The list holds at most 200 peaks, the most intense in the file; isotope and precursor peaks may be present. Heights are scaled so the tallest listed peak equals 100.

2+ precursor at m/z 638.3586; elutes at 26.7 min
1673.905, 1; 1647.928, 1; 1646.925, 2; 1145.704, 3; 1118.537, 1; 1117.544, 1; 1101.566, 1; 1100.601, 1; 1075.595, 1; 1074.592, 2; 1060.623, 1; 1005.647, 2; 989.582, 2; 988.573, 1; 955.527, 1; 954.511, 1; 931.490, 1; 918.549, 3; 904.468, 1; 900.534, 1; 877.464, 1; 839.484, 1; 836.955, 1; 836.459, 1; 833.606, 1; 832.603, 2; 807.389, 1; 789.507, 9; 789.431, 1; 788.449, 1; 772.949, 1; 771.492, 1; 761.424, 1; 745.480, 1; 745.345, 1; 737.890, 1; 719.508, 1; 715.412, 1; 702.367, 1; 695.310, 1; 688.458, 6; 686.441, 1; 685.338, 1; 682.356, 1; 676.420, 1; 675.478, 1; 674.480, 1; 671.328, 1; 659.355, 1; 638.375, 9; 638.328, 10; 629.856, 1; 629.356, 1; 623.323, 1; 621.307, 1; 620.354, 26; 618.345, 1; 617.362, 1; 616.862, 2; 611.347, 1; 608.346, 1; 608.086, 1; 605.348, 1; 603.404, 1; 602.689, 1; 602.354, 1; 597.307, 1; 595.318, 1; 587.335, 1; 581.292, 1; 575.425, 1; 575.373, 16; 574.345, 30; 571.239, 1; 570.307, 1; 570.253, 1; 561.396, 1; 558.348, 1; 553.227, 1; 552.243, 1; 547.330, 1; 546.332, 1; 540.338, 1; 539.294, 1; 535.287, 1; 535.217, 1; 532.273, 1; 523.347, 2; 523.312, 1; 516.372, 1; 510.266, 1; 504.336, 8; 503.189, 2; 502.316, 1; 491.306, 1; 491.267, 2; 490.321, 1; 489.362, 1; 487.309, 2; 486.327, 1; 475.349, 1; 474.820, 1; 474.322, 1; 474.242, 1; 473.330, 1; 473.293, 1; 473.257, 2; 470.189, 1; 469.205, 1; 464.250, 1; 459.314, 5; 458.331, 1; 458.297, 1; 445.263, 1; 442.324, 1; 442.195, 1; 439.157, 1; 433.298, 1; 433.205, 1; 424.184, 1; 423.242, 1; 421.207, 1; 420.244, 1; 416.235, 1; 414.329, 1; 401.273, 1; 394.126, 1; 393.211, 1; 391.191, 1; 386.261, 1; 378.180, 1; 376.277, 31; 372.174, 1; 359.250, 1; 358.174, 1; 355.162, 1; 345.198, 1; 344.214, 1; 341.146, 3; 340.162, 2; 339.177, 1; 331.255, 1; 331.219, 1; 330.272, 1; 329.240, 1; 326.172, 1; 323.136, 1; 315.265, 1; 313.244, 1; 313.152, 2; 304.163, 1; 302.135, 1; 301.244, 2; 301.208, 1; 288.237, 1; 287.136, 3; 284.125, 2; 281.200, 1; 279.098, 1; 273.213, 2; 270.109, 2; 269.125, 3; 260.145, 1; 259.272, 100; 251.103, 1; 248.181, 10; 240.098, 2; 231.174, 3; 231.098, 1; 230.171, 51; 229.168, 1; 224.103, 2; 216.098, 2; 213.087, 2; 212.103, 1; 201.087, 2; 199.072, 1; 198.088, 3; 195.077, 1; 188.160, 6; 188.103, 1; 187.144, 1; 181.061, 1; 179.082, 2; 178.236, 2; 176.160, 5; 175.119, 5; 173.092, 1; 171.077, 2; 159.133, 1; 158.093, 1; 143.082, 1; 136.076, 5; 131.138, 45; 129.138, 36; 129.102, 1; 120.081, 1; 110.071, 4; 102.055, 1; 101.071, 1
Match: QSAAETIAQK[TMT6plex]
Probability correct: 99%
Alternative assignments: none in contention
Modified residues: a TMT 6/10/11-plex tag on K10; Formula: C51[13C]4H95N14[15N]O19; Calculated mass: 1274.7033 Da; Precursor mass error: -0.5 ppm; Bonds covered: 8 of 9; Source protein: Pyruvate dehydrogenase E1 component subunit alpha (pdhA, P21881); Protein's organism: Bacillus subtilis; Neutral mass: 1274.703 Da; Stretches of unproven order: Q1-S2
Identified fragments: 230.171: whole tag, 131.138: reporter, 129.138: reporter, 376.277: y1+, 575.373: y3+, 789.507: y5+, 504.336: y2+, 688.458: y4+, 231.174: whole tag M+1, 269.125: b3-H2O+, 198.088: b2-H2O+, 918.549: y6+, 341.146: b4-NH3+, 287.136: b3+, 216.098: b2+, 989.582: y7+, 340.162: b4-H2O+, 270.109: b3-NH3+, 284.125: int(AET-H2O), 487.309: y2-NH3+, 1060.623: y8+, 199.072: b2-NH3+, 101.071: a1+, 469.205: b5-H2O+, 558.348: y3-NH3+, 570.253: b6-H2O+, 900.534: y6-H2O+, 102.055: imm. E, 188.103: a2+, 486.327: y2-H2O+, 302.135: int(AET), 358.174: b4+, 571.239: b6-NH3+, 629.356: parent-H2O++, 359.250: y1-NH3+, 771.492: y5-H2O+, 470.189: b5-NH3+

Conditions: Organism(s): Bacillus subtilis PY79. Experimental condition: strain: PY79; material: mature spores; extract: high pH reversed-phase peptide fraction; fraction: 1. Digestion: trypsin. Which instrument? Orbitrap Fusion.